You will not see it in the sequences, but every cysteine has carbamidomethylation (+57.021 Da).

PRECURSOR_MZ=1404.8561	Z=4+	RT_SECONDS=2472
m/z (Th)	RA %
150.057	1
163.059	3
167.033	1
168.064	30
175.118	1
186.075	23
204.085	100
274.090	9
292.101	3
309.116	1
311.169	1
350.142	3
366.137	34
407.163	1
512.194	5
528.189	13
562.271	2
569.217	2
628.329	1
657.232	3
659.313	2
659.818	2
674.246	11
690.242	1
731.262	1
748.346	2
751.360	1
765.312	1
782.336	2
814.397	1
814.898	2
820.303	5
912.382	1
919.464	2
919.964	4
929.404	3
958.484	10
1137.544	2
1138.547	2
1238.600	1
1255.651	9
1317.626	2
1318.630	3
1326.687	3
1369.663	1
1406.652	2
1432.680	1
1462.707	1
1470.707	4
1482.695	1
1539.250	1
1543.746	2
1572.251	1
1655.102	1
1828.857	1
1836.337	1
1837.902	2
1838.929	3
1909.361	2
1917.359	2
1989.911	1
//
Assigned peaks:
ion	m/z
y1	175.12
y5	562.27
y6	748.35
y8	958.48
y11	1255.65
y11^2+	628.33
y12	1326.69
b7	782.34
b8	929.40
b14	1482.70
b3-17	309.12
b7-17	765.31
b8-17	912.38
ox HexNAc-2H2O	168.06
ox HexNAc-H2O	186.08
ox HexNAc	204.09
ox NeuAc-H2O	274.09
ox NeuAc	292.10
ox HexHexNAc	366.14
ox HexHexNAcFuc	512.19
ox Hex2HexNAc	528.19
ox HexHexNAcNeuAc	657.23
Y1^2+	1470.71
Y1+Fuc^2+	1543.75
Y2^2+	1572.25
Peptide: NPNNDQVFPN[Glycan:HexNAc5Hex7Fuc1NeuAc2]GTLAPSIPIWGGSWR at M+1
Confidence: 0.90
Could also be: none
Monoisotopic mass: 5614.3562 Da | Explained intensity: 78% | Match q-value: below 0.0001 | Measured neutral mass: 5615.395 Da (M+1 peak)

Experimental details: Protease for the digest: trypsin. Fragmentation was done with HCD.